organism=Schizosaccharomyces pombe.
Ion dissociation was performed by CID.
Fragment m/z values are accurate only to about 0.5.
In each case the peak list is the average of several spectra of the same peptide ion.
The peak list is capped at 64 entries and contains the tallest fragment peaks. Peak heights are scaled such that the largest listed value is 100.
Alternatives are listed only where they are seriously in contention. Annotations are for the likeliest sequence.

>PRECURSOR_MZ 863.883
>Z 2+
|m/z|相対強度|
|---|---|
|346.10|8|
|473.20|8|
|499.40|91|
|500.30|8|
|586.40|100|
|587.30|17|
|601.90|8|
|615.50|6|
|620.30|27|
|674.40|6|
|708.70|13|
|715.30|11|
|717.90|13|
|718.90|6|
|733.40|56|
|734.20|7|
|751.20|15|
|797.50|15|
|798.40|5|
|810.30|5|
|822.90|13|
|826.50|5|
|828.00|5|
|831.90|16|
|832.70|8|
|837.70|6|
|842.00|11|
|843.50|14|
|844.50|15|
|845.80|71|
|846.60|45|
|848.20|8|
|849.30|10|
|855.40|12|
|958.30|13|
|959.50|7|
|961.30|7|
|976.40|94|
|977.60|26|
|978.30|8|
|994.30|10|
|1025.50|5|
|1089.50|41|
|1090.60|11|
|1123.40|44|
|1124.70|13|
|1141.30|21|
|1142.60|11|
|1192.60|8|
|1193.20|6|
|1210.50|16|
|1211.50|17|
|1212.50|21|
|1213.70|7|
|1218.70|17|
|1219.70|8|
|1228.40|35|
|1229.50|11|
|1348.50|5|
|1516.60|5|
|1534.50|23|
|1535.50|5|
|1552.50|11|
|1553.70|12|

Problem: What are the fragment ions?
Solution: [(499.40, "y4"), (586.40, "y5"), (733.40, "y6"), (976.40, "y8"), (1089.50, "y9"), (1218.70, "y10"), (674.40, "y11++"), (717.90, "y12++"), (751.20, "b6"), (994.30, "b8"), (1141.30, "b9"), (1228.40, "b10"), (1552.50, "b13"), (715.30, "y6-H2O"), (620.30, "b5-H2O"), (848.20, "b7-H2O"), (1123.40, "b9-H2O"), (1210.50, "b10-H2O"), (1211.50, "b10-NH3"), (1534.50, "b13-H2O"), (500.30, "y4 isotope"), (587.30, "y5 isotope"), (977.60, "y8 isotope"), (1090.60, "y9 isotope"), (1219.70, "y10 isotope"), (1229.50, "b10 isotope"), (1553.70, "b13 isotope")]

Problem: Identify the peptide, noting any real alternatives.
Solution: EYSEELDQM[Oxidation]SPNLR [confident]

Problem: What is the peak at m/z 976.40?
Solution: The signal at m/z 976.40 corresponds to y8, namely the last 8 residues (DQMSPNLR), charge 1+.

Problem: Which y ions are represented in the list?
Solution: y4, y5, y6, y8, y9, y10, y11 and y12.

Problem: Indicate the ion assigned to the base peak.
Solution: m/z 586.40 corresponds to y5, i.e. the last 5 residues (SPNLR), charge 1+.

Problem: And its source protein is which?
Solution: Structural maintenance of chromosomes protein 1 (psm1, O94383), residues 1013 to 1026.